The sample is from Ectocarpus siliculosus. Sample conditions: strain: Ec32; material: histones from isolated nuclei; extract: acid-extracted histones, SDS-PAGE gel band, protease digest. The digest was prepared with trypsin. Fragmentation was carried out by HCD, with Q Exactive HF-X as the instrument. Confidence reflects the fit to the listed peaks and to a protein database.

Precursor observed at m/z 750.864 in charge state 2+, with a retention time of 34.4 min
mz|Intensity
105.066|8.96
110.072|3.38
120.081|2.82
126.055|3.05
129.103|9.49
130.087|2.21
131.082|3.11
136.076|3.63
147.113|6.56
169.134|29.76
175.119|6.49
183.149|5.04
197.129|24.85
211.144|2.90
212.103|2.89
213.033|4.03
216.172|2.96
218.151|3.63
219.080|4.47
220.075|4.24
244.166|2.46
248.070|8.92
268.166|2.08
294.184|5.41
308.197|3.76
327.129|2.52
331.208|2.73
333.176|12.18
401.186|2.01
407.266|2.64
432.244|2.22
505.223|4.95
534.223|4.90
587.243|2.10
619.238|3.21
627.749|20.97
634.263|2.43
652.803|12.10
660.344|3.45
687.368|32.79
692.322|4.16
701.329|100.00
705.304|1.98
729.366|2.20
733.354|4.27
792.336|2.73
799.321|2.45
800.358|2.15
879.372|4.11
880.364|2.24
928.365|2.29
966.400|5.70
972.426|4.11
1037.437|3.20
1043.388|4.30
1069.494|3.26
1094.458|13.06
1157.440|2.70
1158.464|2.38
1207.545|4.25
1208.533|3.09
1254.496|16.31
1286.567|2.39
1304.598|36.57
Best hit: VPPLGASSSAEGDGEK, firm
Modified residues: none
Chemical formula: C62H101N17O26
Theoretical neutral mass: 1499.7104 Da
Bonds covered: 13 of 15
Protein: Uncharacterized protein (Esi_0073_0139, D7G6E5)
Location: 103-118
Interpreted peaks:
m/z 129.103: y1-18
m/z 130.087: y1-17
m/z 147.113: y1
m/z 169.134: a2
m/z 183.149: internal PL-28
m/z 197.129: b2
m/z 211.144: internal PL
m/z 268.166: internal PLG
m/z 294.184: b3
m/z 308.197: internal PPL
m/z 333.176: y3
m/z 407.266: b4
m/z 505.223: y5
m/z 634.263: y6
m/z 652.803: y14^2+
m/z 692.322: y15-18^2+
m/z 701.329: y15^2+
m/z 705.304: y7
m/z 792.336: y8
m/z 879.372: y9
m/z 966.400: y10
m/z 1037.437: y11
m/z 1094.458: y12
m/z 1207.545: y13
m/z 1304.598: y14